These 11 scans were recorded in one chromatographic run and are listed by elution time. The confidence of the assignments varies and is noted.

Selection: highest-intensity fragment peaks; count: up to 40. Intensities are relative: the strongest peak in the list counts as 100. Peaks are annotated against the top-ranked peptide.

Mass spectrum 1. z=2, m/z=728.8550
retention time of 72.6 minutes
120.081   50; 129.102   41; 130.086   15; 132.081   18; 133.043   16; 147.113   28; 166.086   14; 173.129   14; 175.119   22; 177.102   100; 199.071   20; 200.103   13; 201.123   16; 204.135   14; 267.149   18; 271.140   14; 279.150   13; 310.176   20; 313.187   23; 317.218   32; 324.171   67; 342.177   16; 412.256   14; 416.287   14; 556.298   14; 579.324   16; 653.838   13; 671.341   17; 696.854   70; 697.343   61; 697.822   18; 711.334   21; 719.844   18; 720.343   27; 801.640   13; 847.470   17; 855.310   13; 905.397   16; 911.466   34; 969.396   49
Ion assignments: 147.113 y1 | 310.176 y2 | 911.466 y8 | 556.298 y10^2 | 671.341 y12^2 | 129.102 y1-18 | 130.086 y1-17 | 847.470 y8-64 | 199.071 b2-18 | 696.854 prec-64^2 | 719.844 prec-18^2 | 720.343 prec-17^2
Putative peptide: N(deam)TESLGM(ox)KPTAYK [99%]
Formula: C62H101N15O23S | Calculated mass: 1455.6915 Da | Backbone bonds with an ion: 5 of 12 | Residues the ladder does not order: T2-E3, S4-L5, G6-A11

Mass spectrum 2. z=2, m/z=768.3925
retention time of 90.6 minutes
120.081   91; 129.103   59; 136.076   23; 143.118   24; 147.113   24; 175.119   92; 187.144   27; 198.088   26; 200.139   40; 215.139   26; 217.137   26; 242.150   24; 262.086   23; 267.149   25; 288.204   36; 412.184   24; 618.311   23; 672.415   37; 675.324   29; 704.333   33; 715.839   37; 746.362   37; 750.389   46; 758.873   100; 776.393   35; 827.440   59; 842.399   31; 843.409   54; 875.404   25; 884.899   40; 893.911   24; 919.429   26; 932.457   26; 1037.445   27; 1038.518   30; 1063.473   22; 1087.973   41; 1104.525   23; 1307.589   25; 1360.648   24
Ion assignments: 175.119 y1 | 758.873 prec-17^2
Putative peptide: SALSTRPSMEEAVR selected as M+2 [55%] / other [45%]

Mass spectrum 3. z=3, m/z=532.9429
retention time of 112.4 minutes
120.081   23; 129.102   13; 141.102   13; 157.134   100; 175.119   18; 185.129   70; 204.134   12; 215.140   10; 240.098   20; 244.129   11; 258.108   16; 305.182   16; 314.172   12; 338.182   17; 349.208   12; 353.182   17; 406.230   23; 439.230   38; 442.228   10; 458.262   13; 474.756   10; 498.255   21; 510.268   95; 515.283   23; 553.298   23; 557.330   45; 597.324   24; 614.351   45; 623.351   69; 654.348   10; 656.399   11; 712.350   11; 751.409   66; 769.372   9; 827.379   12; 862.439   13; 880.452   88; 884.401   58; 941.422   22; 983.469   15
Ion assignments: no assignments
Putative peptide: no peptide assigned

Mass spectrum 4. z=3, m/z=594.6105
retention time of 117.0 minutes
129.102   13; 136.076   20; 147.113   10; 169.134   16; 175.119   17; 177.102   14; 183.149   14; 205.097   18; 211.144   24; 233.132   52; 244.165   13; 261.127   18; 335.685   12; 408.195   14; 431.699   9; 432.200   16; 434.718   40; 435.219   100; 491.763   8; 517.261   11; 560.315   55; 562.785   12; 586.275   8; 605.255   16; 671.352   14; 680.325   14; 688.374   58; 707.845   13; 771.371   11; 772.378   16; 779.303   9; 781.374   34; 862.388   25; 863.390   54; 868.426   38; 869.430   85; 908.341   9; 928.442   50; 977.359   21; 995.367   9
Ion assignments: 175.119 y1 | 560.315 y5 | 688.374 y6 | 779.303 b7 | 908.341 b8 | 671.352 y6-17 | 335.685 y6-18^2 | 977.359 b9-18
Putative peptide: (carb)-FPSASDMESVQGSIQR [25%] / other [75%]

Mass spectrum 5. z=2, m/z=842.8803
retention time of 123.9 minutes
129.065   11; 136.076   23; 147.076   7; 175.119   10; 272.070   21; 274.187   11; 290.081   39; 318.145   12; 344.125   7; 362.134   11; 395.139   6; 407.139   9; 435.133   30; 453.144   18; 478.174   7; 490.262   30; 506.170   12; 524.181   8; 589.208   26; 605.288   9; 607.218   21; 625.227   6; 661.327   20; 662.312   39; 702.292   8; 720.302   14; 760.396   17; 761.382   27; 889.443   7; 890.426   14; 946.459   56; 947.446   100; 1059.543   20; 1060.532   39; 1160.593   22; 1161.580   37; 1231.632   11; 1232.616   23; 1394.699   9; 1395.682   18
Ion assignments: 175.119 y1 | 274.187 y2 | 490.262 y4 | 605.288 y5 | 662.312 y6 | 761.382 y7 | 890.426 y8 | 947.446 y9 | 1060.532 y10 | 1161.580 y11 | 1232.616 y12 | 1395.682 y13 | 290.081 b2 | 453.144 b3 | 524.181 b4 | 625.227 b5 | 272.070 b2-18 | 435.133 b3-18 | 506.170 b4-18 | 607.218 b5-18 | 720.302 b6-18 | 395.139 C(cam)YA internal | 136.076 immonium Y
Putative peptide: EC(cam)YATLGEVGN(deam)SEVR [99%]
Formula: C69H109N19O28S | Calculated mass: 1683.7410 Da | Backbone bonds with an ion: 12 of 14 | Residues the ladder does not order: E1-C2, S12-E13

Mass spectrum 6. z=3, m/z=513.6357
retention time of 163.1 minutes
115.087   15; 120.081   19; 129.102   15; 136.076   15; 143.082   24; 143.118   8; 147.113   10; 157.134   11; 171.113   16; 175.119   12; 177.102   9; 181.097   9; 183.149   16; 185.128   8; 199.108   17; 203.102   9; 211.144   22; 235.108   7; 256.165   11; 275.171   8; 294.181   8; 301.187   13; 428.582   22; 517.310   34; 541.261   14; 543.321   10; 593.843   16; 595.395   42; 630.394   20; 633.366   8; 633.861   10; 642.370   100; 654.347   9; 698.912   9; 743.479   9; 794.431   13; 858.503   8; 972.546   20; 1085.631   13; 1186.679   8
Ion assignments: 147.113 y1 | 275.171 y3 | 517.310 y5 | 630.394 y6 | 743.479 y7 | 858.503 y8 | 972.546 y9 | 1085.631 y10 | 543.321 y10^2 | 1186.679 y11 | 593.843 y11^2 | 642.370 y12^2 | 428.582 y12^3 | 698.912 y13^2 | 143.082 b2 | 256.165 b3 | 129.102 y1-18 | 633.366 y12-18^2 | 633.861 y12-17^2 | 115.087 a2 | 143.118 IG-28 internal | 157.134 AL-28 internal | 171.113 IG internal | 181.097 PT-18 internal | 183.149 LP-28 internal | 185.128 AL internal | 199.108 PT internal | 211.144 LP internal | 541.261 PTIND internal | 654.347 PTINDL internal
Putative peptide: AALPTINDLIGK(cam)GAK [70%] / other [30%]

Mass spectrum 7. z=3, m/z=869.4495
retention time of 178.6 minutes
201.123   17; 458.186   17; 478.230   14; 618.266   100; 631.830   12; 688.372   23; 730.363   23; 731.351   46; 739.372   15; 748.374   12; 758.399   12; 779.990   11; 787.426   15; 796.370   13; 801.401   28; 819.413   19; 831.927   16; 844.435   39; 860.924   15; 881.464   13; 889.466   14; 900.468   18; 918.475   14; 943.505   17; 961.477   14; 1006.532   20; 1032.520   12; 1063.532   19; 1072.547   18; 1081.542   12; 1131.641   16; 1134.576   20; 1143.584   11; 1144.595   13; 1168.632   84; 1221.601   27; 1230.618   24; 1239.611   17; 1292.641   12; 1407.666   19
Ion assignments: 618.266 y5 | 731.351 y6 | 844.435 y7 | 943.505 y8 | 1072.547 y9 | 1143.584 y10 | 1230.618 y11 | 739.372 b6 | 1006.532 b9 | 631.830 b11^2 | 688.372 b12^2 | 831.927 b15^2 | 881.464 b16^2 | 758.399 b14-18^2 | 201.123 LS internal | 1144.595 y10+i
Putative peptide: ELRPDQPAVQQLSAEVLLPAC(cam)DR selected as M+1 [99%]
Formula: C111H185N33O37S | Calculated mass: 2604.3330 Da | Backbone bonds with an ion: 10 of 22 | Residues the ladder does not order: E1-Q6, P7-V9, P19-R23

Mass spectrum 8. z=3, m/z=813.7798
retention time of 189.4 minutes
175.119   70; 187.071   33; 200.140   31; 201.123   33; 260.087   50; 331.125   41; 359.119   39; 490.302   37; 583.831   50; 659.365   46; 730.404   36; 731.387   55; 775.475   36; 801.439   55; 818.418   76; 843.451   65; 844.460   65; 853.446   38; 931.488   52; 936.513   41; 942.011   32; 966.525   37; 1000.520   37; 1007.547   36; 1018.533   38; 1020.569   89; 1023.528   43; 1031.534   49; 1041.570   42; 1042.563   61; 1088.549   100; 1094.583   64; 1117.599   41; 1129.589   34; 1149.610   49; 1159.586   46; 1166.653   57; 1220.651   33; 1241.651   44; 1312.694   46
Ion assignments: 175.119 y1 | 490.302 y4 | 775.475 y7 | 1020.569 y10 | 1149.610 y11 | 1220.651 y12 | 731.387 b6 | 844.460 b7 | 931.488 b8 | 1018.533 b9 | 1117.599 b10 | 1000.520 b9-18
Putative peptide: RFELANLSSVTAEGSTTALTTLR selected as M+1 [90%]
Formula: C104H176N30O37 | Calculated mass: 2437.2813 Da | Backbone bonds with an ion: 11 of 22 | Residues the ladder does not order: R1-N6, G14-T16, T17-L19, T20-L22

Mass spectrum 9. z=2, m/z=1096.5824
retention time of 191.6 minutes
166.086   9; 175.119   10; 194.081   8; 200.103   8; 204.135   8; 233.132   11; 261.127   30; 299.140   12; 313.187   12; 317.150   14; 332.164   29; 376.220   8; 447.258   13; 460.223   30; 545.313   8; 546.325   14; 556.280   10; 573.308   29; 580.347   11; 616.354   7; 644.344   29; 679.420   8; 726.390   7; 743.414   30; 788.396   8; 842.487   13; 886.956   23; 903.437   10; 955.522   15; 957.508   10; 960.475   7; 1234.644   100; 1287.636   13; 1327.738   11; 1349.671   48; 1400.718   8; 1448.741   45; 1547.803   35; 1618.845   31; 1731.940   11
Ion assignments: 204.135 y2 | 376.220 y4 | 447.258 y5 | 546.325 y6 | 1234.644 y13 | 1349.671 y14 | 1448.741 y15 | 1547.803 y16 | 1618.845 y17 | 1731.940 y18 | 261.127 b2 | 332.164 b3 | 460.223 b4 | 573.308 b5 | 644.344 b6 | 743.414 b7 | 842.487 b8 | 957.508 b9 | 556.280 b5-17 | 580.347 b6-64 | 726.390 b7-17 | 233.132 a2 | 545.313 a5 | 616.354 a6 | 200.103 AQ internal | 313.187 LAQ internal
Putative peptide: M(ox)LAQLAVVDPGSFSNVVATAKG selected as M+1 [99%]
Formula: C96H159N25O31S | Calculated mass: 2190.1355 Da | Backbone bonds with an ion: 12 of 21 | Residues the ladder does not order: M1-L2, P10-V16, T19-A20, K21-G22

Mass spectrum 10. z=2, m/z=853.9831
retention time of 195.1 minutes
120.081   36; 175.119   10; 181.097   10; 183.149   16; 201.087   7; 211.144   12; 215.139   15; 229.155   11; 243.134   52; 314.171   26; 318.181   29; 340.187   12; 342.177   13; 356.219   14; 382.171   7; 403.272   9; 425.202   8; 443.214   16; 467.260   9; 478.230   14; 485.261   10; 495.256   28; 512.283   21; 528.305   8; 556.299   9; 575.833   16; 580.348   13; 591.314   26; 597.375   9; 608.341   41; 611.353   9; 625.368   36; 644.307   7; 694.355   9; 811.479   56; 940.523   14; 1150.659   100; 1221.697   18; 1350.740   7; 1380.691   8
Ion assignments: 175.119 y1 | 811.479 y9 | 940.523 y10 | 1150.659 y12 | 575.833 y12^2 | 1221.697 y13 | 611.353 y13^2 | 1350.740 y14 | 243.134 b2 | 356.219 b3 | 485.261 b4 | 556.299 b5 | 215.139 a2 | 528.305 a5 | 183.149 PI-28 internal | 201.087 EA internal | 211.144 PI internal | 314.171 LEA internal | 340.187 PIE internal | 443.214 ELEA internal | 467.260 PGALAG internal
Putative peptide: LELEAPIEPGALAGLGR selected as M+1 [90%]
Formula: C76H128N20O24 | Calculated mass: 1704.9410 Da | Backbone bonds with an ion: 7 of 16 | Residues the ladder does not order: L1-E2, P6-I7, P9-G16

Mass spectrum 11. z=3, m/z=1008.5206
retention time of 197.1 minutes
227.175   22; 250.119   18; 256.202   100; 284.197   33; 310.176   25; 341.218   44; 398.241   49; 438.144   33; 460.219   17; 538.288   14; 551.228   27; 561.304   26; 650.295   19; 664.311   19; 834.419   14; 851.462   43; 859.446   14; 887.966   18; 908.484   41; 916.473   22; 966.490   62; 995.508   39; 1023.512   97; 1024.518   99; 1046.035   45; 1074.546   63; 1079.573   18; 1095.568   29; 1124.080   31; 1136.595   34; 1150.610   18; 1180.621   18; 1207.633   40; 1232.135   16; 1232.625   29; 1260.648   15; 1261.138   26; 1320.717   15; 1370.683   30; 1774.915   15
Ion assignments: 310.176 y2 | 538.288 y4 | 1023.512 y8 | 1136.595 y9 | 1207.633 y10 | 1320.717 y11 | 1774.915 y15 | 887.966 y15^2 | 916.473 y16^2 | 995.508 y18^2 | 1074.546 y20^2 | 1124.080 y21^2 | 1180.621 y22^2 | 1260.648 y23^2 | 227.175 b2 | 341.218 b3 | 664.311 b5 | 859.446 b7-17 | 438.144 NYC(cam) internal | 551.228 INYC(cam) internal | 1024.518 y8+i
Putative peptide: LINYC(cam)LVTGGTGPLDELAINGQK(cm)EVYK [35%] / other [65%]

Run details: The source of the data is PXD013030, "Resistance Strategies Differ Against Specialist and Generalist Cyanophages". Experimental condition: organism: Synechococcus; treatment: cyanophage infection. Proteins were proteolysed with trypsin. Note that the data were acquired on Q Exactive with HCD fragmentation.